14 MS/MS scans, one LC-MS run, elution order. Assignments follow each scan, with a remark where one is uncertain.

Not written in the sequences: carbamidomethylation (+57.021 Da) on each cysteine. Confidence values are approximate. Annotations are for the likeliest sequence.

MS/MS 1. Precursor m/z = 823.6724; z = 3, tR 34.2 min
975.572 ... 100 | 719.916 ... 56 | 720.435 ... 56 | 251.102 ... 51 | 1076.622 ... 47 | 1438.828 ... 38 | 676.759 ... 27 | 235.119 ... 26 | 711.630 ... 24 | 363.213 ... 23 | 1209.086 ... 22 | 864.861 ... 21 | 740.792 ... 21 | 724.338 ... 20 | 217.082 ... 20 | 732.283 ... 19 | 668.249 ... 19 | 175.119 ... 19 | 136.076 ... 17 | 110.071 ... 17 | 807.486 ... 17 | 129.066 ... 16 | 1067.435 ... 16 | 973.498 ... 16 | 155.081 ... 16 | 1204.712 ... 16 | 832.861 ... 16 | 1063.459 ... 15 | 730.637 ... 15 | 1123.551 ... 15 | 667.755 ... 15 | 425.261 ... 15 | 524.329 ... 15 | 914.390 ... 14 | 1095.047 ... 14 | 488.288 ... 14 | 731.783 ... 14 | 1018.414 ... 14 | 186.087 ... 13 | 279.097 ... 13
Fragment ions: 251.102 (a2) | 711.630 (y20+++) | 864.861 (y16++) | 724.338 (y7) | 175.119 (y1) | 136.076 (Imm-Y) | 110.071 (Imm-H) | 832.861 (y16-CH4SO++) | 730.637 (y21+++) | 1018.414 (y19++) | 279.097 (b2)
ID: DYGPGSYGGM(ox)DRDYGHGSYGGQR isolated at M+1
Probability correct: 60%

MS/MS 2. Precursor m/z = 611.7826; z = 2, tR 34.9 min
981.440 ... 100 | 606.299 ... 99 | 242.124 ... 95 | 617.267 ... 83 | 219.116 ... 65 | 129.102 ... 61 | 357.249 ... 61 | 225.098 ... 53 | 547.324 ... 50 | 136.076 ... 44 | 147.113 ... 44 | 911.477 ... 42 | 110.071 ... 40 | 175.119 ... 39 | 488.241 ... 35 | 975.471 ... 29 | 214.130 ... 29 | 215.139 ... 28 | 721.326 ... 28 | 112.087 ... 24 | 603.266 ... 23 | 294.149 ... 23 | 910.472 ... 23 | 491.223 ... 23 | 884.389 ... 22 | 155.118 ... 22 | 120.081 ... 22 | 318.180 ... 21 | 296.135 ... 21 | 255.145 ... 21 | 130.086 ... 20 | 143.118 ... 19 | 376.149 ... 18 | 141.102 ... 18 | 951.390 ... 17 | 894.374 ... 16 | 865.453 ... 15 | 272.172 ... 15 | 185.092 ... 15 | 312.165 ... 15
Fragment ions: 981.440 (y8) | 606.299 (y5) | 242.124 (b2) | 617.267 (b5) | 225.098 (b2-NH3) | 136.076 (Imm-Y) | 175.119 (y1) | 214.130 (a2) | 721.326 (y6) | 112.087 (Imm-R-NH3) | 603.266 (precursor-NH3++) | 491.223 (y8++) | 884.389 (y7) | 255.145 (y2-NH3) | 376.149 (int. PYD) | 951.390 (b8) | 894.374 (b7) | 272.172 (y2) | 312.165 (y3-NH3)
ID: (fo)-GRPYDYNGPR
Probability correct: 85%

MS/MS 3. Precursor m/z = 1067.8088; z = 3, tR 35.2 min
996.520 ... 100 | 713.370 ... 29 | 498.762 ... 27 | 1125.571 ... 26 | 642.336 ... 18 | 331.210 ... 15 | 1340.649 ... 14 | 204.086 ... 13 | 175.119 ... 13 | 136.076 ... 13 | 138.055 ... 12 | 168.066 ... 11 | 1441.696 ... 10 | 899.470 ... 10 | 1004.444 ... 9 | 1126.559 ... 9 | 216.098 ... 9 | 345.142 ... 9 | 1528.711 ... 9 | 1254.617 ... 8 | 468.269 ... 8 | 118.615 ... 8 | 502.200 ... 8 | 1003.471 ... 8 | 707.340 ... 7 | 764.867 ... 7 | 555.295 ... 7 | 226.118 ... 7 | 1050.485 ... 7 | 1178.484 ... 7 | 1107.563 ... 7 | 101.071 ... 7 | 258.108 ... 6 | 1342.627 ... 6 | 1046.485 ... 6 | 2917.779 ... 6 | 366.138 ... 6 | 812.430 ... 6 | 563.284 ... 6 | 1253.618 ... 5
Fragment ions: 996.520 (y10) | 713.370 (y7) | 498.762 (y10++) | 1125.571 (y11) | 642.336 (y6) | 331.210 (y3) | 1340.649 (y13) | 175.119 (y1) | 136.076 (Imm-Y) | 1441.696 (y14) | 899.470 (y9) | 1004.444 (b9) | 216.098 (int. TN) | 345.142 (int. SQE) | 1528.711 (y15) | 1254.617 (y12 isotope) | 468.269 (y4) | 764.867 (y15++) | 555.295 (y5) | 226.118 (int. PQ) | 1178.484 (b11) | 1107.563 (y11-H2O) | 101.071 (Imm-Q) | 258.108 (int. QE) | 1046.485 (y20-NH3++) | 812.430 (y8) | 563.284 (y11++) | 1253.618 (y12)
ID: IPQM(ox)ESSTNSSSQDYSTSQEPSVASSHGVR isolated at M+2
Probability correct: 95%

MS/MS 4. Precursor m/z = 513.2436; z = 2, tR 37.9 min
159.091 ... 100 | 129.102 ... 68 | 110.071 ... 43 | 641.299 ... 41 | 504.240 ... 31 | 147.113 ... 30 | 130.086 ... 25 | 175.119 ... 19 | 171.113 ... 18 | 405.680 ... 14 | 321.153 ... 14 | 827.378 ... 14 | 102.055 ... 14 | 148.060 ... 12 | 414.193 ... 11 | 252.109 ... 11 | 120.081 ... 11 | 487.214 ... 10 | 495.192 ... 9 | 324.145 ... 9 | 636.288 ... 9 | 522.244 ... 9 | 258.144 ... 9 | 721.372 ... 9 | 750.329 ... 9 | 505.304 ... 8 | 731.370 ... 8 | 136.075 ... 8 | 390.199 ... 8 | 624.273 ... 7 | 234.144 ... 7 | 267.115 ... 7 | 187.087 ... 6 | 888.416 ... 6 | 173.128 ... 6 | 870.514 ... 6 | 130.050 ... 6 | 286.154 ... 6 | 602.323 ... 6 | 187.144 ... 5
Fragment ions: 159.091 (Imm-W) | 129.102 (y1-H2O) | 110.071 (Imm-H) | 641.299 (y5) | 504.240 (y4) | 147.113 (y1) | 130.086 (y1-NH3) | 171.113 (a2) | 405.680 (y6-NH3++) | 321.153 (y5++) | 827.378 (y6) | 102.055 (Imm-E) | 414.193 (y6++) | 252.109 (int. HN) | 487.214 (y4-NH3) | 495.192 (int. HNNE) | 324.145 (int. WH) | 636.288 (b5) | 522.244 (b4) | 258.144 (y2-H2O) | 750.329 (b6) | 390.199 (y3) | 624.273 (y5-NH3)
ID: (fo)-GIWHNNEK
Probability correct: 85%

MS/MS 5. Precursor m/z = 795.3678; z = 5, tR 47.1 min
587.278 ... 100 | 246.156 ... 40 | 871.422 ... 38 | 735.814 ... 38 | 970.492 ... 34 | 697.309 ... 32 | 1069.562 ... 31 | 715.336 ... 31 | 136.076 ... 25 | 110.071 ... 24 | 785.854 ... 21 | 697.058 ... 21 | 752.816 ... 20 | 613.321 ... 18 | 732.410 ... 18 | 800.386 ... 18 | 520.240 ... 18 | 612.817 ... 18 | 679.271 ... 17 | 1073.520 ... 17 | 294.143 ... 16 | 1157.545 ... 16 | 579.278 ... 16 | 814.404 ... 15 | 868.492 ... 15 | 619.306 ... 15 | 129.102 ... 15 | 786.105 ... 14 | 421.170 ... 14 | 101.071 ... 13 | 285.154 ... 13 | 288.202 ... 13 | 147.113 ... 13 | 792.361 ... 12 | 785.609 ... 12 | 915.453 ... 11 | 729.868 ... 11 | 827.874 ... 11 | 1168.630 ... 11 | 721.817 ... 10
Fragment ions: 587.278 (y5) | 246.156 (y2) | 735.814 (b13++) | 715.336 (y6) | 136.076 (Imm-Y) | 110.071 (Imm-H) | 679.271 (b12++) | 1073.520 (y10) | 294.143 (y5++) | 814.404 (y7) | 421.170 (int. YQE) | 101.071 (Imm-Q) | 792.361 (b14++) | 915.453 (y8) | 827.874 (b15++)
ID: YSEHSGTHQESNLIASYQEKNEHDISATVQPEDAR isolated at M+2
Probability correct: 80%
Other possibilities: YSEHSGTHQESNLIASYQEKN(deam)EHDISATVQPEDAR isolated at M+1 (10%)
The 1 Da shift has two readings: isotope or deamidation.

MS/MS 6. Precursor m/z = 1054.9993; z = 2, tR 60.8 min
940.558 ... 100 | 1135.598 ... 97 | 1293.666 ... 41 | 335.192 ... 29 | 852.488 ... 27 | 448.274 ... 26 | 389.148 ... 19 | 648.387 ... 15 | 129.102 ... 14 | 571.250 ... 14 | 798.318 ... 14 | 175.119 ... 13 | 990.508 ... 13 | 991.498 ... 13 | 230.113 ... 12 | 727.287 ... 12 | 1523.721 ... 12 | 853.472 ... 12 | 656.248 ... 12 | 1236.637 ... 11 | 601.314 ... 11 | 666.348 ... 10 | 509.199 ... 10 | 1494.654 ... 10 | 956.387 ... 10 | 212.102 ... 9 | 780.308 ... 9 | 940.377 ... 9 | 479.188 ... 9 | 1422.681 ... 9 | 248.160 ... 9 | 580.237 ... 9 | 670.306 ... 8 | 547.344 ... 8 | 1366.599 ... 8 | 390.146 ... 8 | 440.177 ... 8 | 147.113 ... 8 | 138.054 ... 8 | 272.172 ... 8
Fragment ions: 1135.598 (y11) | 1293.666 (y13) | 335.192 (y3) | 852.488 (y8) | 448.274 (y4) | 648.387 (y6) | 129.102 (y1-H2O) | 798.318 (b9-H2O) | 230.113 (b3) | 1236.637 (y12) | 956.387 (b11-H2O) | 212.102 (b3-H2O) | 248.160 (y2) | 547.344 (y5) | 147.113 (y1)
ID: AASAD(-h2o)STTEGTPADGFTVLSTK
Probability correct: 35%
Other possibilities: AASADSTTE(-h2o)GTPADGFTVLSTK (15%); AASADST(-h2o)TEGTPADGFTVLSTK (15%); AASADSTT(-h2o)EGTPADGFTVLSTK (15%)
The fragments leave the site open.

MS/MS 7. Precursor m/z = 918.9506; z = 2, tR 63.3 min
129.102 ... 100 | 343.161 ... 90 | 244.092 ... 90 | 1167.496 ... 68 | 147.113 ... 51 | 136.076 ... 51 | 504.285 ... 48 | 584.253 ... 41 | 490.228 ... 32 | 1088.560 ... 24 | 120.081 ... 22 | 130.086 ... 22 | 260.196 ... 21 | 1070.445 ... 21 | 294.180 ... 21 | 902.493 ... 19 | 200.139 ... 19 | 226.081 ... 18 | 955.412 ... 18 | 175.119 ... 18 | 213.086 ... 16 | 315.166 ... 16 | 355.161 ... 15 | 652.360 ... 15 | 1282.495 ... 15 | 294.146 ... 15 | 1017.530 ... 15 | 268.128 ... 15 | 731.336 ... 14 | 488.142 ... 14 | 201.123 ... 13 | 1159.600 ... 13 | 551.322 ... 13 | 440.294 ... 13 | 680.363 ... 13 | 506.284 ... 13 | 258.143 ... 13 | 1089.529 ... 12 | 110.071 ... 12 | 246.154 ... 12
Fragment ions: 129.102 (y1-H2O) | 343.161 (b3) | 244.092 (b2) | 147.113 (y1) | 490.228 (b4) | 1088.560 (y10) | 120.081 (Imm-F) | 130.086 (y1-NH3) | 260.196 (y2) | 902.493 (y8) | 226.081 (b2-H2O) | 315.166 (a3) | 731.336 (b7-H2O) | 1159.600 (y11)
ID: (fo)-SQVFSTAADGQTQVEIK
Probability correct: 90%

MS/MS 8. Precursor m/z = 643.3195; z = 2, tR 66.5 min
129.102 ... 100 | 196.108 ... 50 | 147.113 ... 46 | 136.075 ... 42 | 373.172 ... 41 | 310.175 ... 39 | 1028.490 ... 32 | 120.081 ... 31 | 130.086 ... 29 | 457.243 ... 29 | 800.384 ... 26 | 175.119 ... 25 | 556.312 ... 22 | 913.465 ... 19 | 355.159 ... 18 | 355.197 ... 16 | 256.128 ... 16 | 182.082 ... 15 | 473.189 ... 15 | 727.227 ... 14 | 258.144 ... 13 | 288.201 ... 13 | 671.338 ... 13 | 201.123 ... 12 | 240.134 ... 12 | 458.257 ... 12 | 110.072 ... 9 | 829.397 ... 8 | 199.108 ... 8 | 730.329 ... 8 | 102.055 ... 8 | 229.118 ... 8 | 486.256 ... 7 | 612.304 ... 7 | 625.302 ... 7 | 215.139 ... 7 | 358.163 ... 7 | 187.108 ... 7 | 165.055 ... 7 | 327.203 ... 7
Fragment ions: 129.102 (y1-H2O) | 147.113 (y1) | 136.075 (Imm-Y) | 373.172 (b3) | 310.175 (y2) | 1028.490 (y8) | 120.081 (Imm-F) | 130.086 (y1-NH3) | 457.243 (y3) | 800.384 (y6) | 556.312 (y4) | 913.465 (y7) | 355.159 (b3-H2O) | 473.189 (int. DIED) | 258.144 (b2) | 671.338 (y5) | 201.123 (int. DI-CO) | 240.134 (b2-H2O) | 458.257 (a4) | 829.397 (b7) | 730.329 (b6) | 102.055 (a1) | 229.118 (int. DI) | 486.256 (b4) | 358.163 (int. DIE)
ID: (fo)-TKDIEDVFYK
Probability correct: 90%

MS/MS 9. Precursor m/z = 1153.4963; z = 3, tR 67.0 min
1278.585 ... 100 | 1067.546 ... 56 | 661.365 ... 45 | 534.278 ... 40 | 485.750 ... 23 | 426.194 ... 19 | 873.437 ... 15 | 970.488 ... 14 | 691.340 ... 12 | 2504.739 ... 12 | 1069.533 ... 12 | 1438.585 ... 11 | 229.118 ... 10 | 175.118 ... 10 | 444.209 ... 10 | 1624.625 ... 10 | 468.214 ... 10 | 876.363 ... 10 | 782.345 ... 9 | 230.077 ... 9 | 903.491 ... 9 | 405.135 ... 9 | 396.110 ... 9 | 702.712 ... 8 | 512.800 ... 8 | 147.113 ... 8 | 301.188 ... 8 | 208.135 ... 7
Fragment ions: 1067.546 (y9) | 661.365 (y5) | 534.278 (y9++) | 485.750 (y8++) | 873.437 (y7) | 970.488 (y8) | 1438.585 (b25-H2O++) | 229.118 (b2) | 175.118 (y1)
ID: VEEEDEEDHM(ox)WGQDSTLQDTPPPDPEIFR isolated at M+1
Probability correct: 60%

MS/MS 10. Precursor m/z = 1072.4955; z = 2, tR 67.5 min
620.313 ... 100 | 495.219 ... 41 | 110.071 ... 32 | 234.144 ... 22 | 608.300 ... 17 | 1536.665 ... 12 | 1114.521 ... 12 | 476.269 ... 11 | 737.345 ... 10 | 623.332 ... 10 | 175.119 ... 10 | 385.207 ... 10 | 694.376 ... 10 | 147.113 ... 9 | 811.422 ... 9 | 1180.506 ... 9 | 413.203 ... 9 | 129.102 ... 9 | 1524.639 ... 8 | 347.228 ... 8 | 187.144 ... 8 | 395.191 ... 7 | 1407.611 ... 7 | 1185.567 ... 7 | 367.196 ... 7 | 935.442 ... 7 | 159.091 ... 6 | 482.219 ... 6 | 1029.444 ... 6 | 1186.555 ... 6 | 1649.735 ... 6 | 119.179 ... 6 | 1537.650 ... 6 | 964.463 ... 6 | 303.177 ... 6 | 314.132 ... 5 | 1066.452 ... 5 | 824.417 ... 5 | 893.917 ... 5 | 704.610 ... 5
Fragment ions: 620.313 (y5) | 495.219 (b4) | 110.071 (Imm-H) | 608.300 (b5) | 1536.665 (y13) | 737.345 (b6) | 175.119 (y1) | 1180.506 (y10) | 1524.639 (b13) | 1407.611 (y12) | 1649.735 (y14) | 964.463 (b8) | 1066.452 (y9) | 893.917 (y15++)
ID: (fo)-SELHIENLNMEADPGQYR
Probability correct: 30%

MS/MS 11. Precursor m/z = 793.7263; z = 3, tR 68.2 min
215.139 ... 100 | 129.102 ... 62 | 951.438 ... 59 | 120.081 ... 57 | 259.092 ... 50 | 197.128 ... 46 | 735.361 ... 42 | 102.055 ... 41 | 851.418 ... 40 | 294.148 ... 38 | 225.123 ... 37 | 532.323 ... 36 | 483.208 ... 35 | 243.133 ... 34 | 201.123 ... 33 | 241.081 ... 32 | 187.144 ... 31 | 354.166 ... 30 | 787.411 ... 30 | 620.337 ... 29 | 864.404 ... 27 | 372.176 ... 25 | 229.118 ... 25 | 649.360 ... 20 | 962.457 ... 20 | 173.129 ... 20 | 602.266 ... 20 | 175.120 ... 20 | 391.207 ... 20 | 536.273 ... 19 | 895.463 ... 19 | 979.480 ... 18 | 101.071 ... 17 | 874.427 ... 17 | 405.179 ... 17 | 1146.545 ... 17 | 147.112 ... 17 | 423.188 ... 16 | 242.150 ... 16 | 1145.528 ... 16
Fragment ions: 215.139 (a2) | 129.102 (y1-H2O) | 259.092 (int. EE) | 102.055 (a1) | 851.418 (y7) | 294.148 (y2) | 225.123 (b2-H2O) | 483.208 (b4-H2O) | 243.133 (b2) | 201.123 (int. DL-CO) | 241.081 (int. EE-H2O) | 354.166 (b3-H2O) | 372.176 (b3) | 229.118 (int. DL) | 649.360 (y5) | 962.457 (y8-NH3) | 536.273 (y4) | 979.480 (y8) | 101.071 (Imm-Q) | 874.427 (y15-NH3++) | 405.179 (y3-H2O) | 147.112 (y1) | 423.188 (y3) | 242.150 (int. IQ)
ID: ELEEIQSEKEALQSDLLEM(ox)K isolated at M+1
Probability correct: 90%

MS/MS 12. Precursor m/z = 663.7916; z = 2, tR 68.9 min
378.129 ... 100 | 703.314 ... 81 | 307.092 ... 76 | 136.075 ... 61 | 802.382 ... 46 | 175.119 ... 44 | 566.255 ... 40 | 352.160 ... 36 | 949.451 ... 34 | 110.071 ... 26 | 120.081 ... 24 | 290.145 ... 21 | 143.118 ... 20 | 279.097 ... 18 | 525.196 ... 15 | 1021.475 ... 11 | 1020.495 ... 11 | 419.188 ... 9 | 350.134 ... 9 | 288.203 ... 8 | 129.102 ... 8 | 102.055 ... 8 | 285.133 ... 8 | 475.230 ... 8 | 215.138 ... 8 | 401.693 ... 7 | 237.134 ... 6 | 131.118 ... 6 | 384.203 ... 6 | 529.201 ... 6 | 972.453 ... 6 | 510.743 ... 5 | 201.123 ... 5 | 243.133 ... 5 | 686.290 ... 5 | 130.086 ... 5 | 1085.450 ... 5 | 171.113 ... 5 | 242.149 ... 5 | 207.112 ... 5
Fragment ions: 378.129 (b3) | 703.314 (y5) | 307.092 (b2) | 136.075 (Imm-Y) | 802.382 (y6) | 175.119 (y1) | 566.255 (y4) | 352.160 (y5++) | 949.451 (y7) | 110.071 (Imm-H) | 120.081 (Imm-F) | 290.145 (y2) | 279.097 (a2) | 525.196 (b4) | 1020.495 (y8) | 419.188 (y3) | 350.134 (a3) | 102.055 (Imm-E) | 285.133 (int. HF) | 475.230 (y7++) | 401.693 (y6++) | 237.134 (int. VH) | 384.203 (int. FVH) | 529.201 (int. HFED) | 510.743 (y8++) | 686.290 (y5-NH3)
ID: (fo)-DYAFVHFEDR
Probability correct: 90%

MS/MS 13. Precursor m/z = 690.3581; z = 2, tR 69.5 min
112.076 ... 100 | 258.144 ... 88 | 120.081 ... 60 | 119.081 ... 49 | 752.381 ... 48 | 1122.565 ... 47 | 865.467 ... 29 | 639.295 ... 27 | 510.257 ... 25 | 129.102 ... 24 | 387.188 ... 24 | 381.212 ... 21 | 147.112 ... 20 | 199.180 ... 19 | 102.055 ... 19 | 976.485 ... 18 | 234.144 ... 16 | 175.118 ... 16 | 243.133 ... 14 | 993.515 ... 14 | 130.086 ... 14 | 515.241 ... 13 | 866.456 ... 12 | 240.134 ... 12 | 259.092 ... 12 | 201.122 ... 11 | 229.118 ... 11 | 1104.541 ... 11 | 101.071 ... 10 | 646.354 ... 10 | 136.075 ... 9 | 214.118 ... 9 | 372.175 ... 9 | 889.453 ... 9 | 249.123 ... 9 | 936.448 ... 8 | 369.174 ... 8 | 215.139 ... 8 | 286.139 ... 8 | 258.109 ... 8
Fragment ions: 258.144 (b2) | 120.081 (Imm-F) | 752.381 (y6) | 1122.565 (y9) | 865.467 (y7) | 639.295 (y5) | 510.257 (y4) | 129.102 (y1-H2O) | 387.188 (b3) | 381.212 (y3) | 147.112 (y1) | 102.055 (a1) | 976.485 (y8-NH3) | 234.144 (y2) | 243.133 (int. LE) | 993.515 (y8) | 130.086 (y1-NH3) | 515.241 (b4) | 240.134 (b2-H2O) | 259.092 (int. EE) | 1104.541 (y9-H2O) | 101.071 (Imm-Q) | 372.175 (int. LEE) | 369.174 (b3-H2O) | 215.139 (int. LE-CO) | 258.109 (int. EQ)
ID: (fo)-TKEQILEEFSK
Probability correct: 50%
Other possibilities: TK(fo)EQILEEFSK (35%)
The fragments leave the site open.

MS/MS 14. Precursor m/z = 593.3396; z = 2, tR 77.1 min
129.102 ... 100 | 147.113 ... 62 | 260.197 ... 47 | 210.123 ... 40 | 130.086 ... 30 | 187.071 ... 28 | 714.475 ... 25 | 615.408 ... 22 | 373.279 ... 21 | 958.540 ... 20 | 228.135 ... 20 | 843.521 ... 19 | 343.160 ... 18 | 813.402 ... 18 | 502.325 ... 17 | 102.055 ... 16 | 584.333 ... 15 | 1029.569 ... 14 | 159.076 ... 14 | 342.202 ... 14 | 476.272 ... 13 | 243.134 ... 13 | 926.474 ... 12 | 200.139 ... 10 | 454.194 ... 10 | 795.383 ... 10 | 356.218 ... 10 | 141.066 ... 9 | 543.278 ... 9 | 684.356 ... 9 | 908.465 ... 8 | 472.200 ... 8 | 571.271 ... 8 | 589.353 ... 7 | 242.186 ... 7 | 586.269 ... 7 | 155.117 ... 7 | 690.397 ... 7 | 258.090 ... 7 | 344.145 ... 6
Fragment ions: 129.102 (a1) | 147.113 (y1) | 260.197 (y2) | 210.123 (b2-H2O) | 130.086 (y1-NH3) | 187.071 (int. AD) | 714.475 (y6) | 615.408 (y5) | 373.279 (y3) | 958.540 (y8) | 228.135 (b2) | 843.521 (y7) | 343.160 (b3) | 813.402 (b7) | 502.325 (y4) | 102.055 (Imm-E) | 584.333 (precursor-H2O++) | 1029.569 (y9) | 159.076 (int. AD-CO) | 342.202 (int. EVL) | 243.134 (int. LE) | 926.474 (b8) | 200.139 (a2) | 454.194 (b4-H2O) | 795.383 (b7-H2O) | 356.218 (int. LEI) | 543.278 (a5) | 684.356 (b6) | 908.465 (b8-H2O) | 472.200 (b4) | 571.271 (b5) | 242.186 (y2-H2O) | 344.145 (int. DEV)
ID: (fo)-KADEVLEILK
Probability correct: 90%

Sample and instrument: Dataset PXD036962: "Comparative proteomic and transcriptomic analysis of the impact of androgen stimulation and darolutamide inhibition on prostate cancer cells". organism=Homo sapiens. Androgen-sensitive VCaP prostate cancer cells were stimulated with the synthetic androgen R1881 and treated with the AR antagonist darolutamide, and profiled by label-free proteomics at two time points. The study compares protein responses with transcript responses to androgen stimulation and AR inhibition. Protein cleavage by trypsin. Instrument and fragmentation method: Q Exactive Plus, HCD.